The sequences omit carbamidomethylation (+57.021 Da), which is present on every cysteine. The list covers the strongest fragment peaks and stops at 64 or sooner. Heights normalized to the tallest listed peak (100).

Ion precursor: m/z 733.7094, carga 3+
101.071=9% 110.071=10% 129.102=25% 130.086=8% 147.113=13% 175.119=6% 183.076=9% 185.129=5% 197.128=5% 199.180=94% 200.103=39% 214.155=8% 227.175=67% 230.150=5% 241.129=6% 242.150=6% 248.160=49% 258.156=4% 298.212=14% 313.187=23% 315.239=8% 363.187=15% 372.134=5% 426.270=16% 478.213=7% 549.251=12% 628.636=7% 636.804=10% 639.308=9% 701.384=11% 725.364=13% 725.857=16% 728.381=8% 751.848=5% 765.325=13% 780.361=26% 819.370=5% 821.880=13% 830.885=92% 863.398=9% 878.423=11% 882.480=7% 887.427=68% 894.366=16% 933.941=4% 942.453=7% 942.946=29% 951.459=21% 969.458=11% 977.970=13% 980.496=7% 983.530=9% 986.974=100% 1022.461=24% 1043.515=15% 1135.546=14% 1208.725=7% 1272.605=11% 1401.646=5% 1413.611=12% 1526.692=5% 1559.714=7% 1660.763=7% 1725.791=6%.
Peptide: ILAQITGTEHLKESEADN(deam)TK (high, 99%)
Modified residues: deamidation on N18; Mass error: -0.1 ppm; Share of listed intensity explained: 83%; Protein: PDZ and LIM domain protein 5 (PDLIM5, Q96HC4); Precursor neutral mass: 2198.106 Da; Order taken from the database: S14-E15
Ion assignments: y(18)++ 986.974, a(2) 199.180, y(15)++ 830.885, y(16)++ 887.427, b(2) 227.175, y(2) 248.160, int. AQ 200.103, y(17)-NH3++ 942.946, y(14)++ 780.361, y(1)-H2O 129.102, y(9) 1022.461, int. LAQ 313.187, y(17)++ 951.459, y(8) 894.366, b(4) 426.270, y(3) 363.187, y(19)++ 1043.515, b(3) 298.212, y(10) 1135.546, y(1) 147.113, y(15)-H2O++ 821.880, y(7) 765.325, y(18)-H2O++ 977.970, y(5) 549.251, y(11) 1272.605, y(16)-H2O++ 878.423, immonium H 110.071, y(11)++ 636.804, immonium Q 101.071, int. QI-CO 214.155, y(1)-NH3 130.086, y(4) 478.213, y(17)-H2O++ 942.453, y(14) 1559.714, y(15) 1660.763, int. QI 242.150, int. LA 185.129, y(2)-H2O 230.150, y(13)++ 751.848, y(12) 1401.646

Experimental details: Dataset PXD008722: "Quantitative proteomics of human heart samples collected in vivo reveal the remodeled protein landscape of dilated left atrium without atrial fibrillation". Organism: Homo sapiens. Experimental condition: material: right atrium biopsy; clinical group: mitral valve regurgitation; fraction: 11. Protease for the digest: trypsin. The fragmentation method was HCD, and the measurements were made on Q Exactive.